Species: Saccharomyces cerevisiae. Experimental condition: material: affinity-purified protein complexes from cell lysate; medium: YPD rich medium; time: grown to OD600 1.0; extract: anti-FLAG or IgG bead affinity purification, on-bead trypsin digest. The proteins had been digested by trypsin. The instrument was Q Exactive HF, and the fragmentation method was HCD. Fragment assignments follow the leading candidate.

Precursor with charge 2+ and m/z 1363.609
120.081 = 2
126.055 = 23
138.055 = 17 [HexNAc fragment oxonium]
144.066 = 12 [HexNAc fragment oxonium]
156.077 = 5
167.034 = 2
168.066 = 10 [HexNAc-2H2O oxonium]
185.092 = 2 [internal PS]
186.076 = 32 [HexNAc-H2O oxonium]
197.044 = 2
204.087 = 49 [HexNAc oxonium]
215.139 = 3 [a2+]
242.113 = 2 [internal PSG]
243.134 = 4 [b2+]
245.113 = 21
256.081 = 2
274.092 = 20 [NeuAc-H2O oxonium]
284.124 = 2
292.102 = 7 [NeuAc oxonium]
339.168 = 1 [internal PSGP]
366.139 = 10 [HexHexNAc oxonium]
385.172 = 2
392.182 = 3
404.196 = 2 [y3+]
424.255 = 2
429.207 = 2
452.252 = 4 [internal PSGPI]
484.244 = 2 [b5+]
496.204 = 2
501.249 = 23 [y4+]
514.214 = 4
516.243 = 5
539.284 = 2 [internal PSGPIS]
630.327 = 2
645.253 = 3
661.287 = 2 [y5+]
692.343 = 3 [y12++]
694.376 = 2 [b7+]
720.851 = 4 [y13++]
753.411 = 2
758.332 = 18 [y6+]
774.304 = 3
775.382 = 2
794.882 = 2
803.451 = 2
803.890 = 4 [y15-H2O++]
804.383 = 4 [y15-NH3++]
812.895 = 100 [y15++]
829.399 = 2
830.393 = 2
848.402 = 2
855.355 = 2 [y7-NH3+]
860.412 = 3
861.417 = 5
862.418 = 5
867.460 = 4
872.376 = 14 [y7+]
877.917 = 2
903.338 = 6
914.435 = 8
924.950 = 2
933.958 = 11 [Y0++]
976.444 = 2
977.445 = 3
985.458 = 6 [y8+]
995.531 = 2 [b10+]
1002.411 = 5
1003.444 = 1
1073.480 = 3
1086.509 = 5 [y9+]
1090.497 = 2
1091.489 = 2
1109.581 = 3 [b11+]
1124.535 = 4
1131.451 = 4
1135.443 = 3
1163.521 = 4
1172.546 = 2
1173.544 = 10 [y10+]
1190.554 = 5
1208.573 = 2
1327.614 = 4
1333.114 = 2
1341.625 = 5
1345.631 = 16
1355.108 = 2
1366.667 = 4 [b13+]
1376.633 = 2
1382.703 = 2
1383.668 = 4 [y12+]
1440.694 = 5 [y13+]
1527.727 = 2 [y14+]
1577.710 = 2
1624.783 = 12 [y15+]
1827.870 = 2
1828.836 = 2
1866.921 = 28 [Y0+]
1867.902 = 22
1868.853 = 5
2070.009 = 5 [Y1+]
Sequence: LEPSGPISTINPC(+57.02)PPC(+57.02)K, carrying O-linked sugar of composition HexNAc2Hex1NeuAc1 (+859.307 Da) at an undetermined site - 0.90
Neutral mass: 2725.203 Da